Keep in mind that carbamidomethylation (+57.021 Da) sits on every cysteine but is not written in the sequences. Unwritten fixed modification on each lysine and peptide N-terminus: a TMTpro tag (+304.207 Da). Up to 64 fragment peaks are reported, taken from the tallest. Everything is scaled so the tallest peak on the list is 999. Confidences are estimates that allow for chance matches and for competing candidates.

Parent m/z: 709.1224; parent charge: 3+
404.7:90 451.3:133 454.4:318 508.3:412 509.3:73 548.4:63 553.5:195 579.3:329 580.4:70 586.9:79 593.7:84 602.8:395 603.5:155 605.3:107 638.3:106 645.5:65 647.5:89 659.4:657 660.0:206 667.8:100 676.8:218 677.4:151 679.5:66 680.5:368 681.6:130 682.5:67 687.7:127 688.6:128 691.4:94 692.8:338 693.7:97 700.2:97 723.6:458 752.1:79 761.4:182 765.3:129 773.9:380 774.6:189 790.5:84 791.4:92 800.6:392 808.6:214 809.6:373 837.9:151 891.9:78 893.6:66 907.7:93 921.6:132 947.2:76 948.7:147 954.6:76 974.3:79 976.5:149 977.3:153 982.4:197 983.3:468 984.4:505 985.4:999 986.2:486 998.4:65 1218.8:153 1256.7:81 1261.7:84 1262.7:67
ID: AKVPTVLQTAGK [almost certain]
Elemental formula: C78[13C]21H172N18[15N]6O25
Calculated monoisotopic mass: 2124.3452 Da
Bond coverage: 7 of 11
Protein's organism: Homo sapiens
Assigned peaks:
404.7 90 y5++ or b2++
451.3 133 y1
454.4 318 b3++
508.3 412 y2
509.3 73 y2 isotope
548.4 63 none
553.5 195 b5++
579.3 329 y3
580.4 70 y3 isotope
586.9 79 none
593.7 84 none
602.8 395 b6++
603.5 155 none
605.3 107 none
638.3 106 none
645.5 65 none
647.5 89 none
659.4 657 y10++ or b7++
660.0 206 none
667.8 100 none
676.8 218 none
677.4 151 none
679.5 66 none
680.5 368 y4
681.6 130 y4 isotope
682.5 67 none
687.7 127 none
688.6 128 none
691.4 94 none
692.8 338 none
693.7 97 none
700.2 97 none
723.6 458 b8++
752.1 79 none
761.4 182 none
765.3 129 none
773.9 380 b9++
774.6 189 none
790.5 84 y5-H2O or b2-H2O
791.4 92 y5-NH3 or b2-NH3
800.6 392 b10-H2O++
808.6 214 b2 or y5
809.6 373 b10++
837.9 151 b11++
891.9 78 none
893.6 66 none
907.7 93 b3
921.6 132 y6
947.2 76 none
948.7 147 none
954.6 76 none
974.3 79 none
976.5 149 none
977.3 153 none
982.4 197 none
983.3 468 none
984.4 505 none
985.4 999 none
986.2 486 none
998.4 65 none
1218.8 153 y9
1256.7 81 none
1261.7 84 none
1262.7 67 none

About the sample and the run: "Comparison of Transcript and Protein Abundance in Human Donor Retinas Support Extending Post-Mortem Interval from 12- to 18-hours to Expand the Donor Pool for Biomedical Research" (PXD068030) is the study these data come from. The sample originates from Homo sapiens. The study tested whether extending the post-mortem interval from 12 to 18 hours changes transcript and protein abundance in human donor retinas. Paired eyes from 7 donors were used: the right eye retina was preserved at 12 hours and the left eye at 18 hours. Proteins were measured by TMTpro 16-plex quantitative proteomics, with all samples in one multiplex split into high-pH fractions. Recorded for this sample: material: retina (macular punch inferior to fovea); mixed in multiplex: post-mortem interval 12 h and 18 h, 7 donors; fraction: high pH fraction 31% acetonitrile. Protein cleavage by trypsin. Which instrument and fragmentation? Orbitrap Eclipse and CID. The fragment scans are low resolution (about ±0.5 m/z).